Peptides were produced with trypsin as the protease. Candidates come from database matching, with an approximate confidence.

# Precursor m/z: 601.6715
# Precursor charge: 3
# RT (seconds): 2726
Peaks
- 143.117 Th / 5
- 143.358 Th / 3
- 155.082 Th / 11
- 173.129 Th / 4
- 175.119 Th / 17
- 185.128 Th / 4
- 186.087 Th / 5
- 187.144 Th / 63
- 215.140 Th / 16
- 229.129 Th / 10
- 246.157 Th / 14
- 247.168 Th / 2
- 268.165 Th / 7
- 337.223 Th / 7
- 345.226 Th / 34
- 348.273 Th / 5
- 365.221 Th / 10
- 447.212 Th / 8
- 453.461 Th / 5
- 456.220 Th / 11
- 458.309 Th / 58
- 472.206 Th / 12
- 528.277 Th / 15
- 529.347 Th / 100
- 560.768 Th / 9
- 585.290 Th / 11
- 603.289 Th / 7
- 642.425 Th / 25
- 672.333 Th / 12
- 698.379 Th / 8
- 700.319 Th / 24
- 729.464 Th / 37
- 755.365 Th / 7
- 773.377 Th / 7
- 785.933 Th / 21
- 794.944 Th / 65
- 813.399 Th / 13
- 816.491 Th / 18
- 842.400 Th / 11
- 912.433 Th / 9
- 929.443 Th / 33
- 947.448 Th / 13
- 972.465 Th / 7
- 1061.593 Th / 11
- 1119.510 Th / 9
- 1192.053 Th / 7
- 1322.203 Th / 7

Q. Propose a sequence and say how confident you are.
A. TLPPGLYSGTSSLALVAR (confidence 99%)

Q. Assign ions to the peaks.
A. 175.119 y1; 246.157 y2; 345.226 y3; 458.309 y4; 529.347 y5; 642.425 y6; 729.464 y7; 816.491 y8; 1061.593 y11; 794.944 y16 2+; 215.140 b2; 229.129 y2-NH3; 785.933 y16-H2O 2+; 187.144 a2; 155.082 PG internal; 185.128 LA internal; 268.165 PGL internal; 365.221 LPPG internal
Probably co-isolated: KPETEDLPGMGQFNC(cam)LLC(cam)HR, 4+, precursor 601.28. Ions: 472.206 y3; 585.290 b5; 698.379 y5; 700.319 b6; 813.399 b7